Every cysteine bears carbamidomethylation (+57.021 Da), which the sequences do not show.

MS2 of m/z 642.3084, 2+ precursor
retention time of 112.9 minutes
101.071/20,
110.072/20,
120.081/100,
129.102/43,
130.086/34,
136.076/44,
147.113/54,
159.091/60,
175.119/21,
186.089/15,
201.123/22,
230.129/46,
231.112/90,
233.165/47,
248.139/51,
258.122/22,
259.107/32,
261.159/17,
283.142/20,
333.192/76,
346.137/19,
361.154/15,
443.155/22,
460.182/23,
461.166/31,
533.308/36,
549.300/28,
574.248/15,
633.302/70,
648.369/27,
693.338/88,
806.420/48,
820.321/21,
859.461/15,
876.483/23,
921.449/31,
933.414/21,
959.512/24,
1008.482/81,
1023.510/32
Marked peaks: 147.113 [y1] | 333.192 [y2] | 533.308 [y4] | 693.338 [y5] | 806.420 [y6] | 921.449 [y7] | 1008.482 [y8] | 129.102 [y1-H2O] | 130.086 [y1-NH3] | 258.122 [b2-H2O] | 259.107 [b2-NH3] | 346.137 [b3-NH3] | 460.182 [b4-H2O] | 461.166 [b4-NH3] | 574.248 [b5-NH3] | 820.321 [b7-H2O] | 933.414 [b8-H2O] | 101.071 [a1] | 248.139 [a2] | 633.302 [precursor-H2O(2+)] | 201.123 [int(SL)] | 361.154 [int(ICS)] | 120.081 [F immonium] | 159.091 [W immonium]
First choice: QFSDICSLWK
Probability correct: 0.99
Monoisotopic mass: 1282.6016 Da
Share of listed intensity explained: 67%
Cleavages seen: 7 of 9
Protein match: Solute carrier family 26 member 6 (Slc26a6, Q8CIW6)
Residues: 460-469
Organism: Mus musculus
Observed mass: 1282.602 Da

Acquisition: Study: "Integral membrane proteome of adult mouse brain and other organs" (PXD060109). Sample source (organism): Mus musculus. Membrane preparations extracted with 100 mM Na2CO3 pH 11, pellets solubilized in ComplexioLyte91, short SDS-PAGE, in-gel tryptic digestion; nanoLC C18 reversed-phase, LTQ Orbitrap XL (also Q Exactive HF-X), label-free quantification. Sample conditions: genotype: wild type; material: intestine; extract: integral membrane fraction (carbonate-extracted); time: adult. Proteins were cut into peptides with trypsin.